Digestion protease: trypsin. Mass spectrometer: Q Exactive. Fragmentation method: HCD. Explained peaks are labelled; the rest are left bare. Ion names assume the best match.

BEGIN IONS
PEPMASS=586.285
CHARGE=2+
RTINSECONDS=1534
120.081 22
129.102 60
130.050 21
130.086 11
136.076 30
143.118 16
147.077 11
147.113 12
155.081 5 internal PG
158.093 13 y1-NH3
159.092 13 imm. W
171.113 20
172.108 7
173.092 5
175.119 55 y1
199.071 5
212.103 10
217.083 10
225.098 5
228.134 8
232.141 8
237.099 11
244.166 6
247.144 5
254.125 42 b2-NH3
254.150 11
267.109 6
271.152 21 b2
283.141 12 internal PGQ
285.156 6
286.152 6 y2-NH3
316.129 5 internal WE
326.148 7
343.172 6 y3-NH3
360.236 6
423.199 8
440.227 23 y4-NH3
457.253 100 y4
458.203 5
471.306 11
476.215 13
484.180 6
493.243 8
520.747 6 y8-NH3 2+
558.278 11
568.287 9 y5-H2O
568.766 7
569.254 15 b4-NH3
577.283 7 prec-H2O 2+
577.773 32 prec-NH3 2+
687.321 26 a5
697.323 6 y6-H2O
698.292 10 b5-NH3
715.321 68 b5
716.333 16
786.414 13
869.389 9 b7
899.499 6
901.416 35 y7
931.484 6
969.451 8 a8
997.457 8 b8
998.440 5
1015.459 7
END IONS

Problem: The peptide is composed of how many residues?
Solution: Residues: 9.

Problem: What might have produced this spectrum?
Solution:
1. NRWEEPGQR, probability 0.99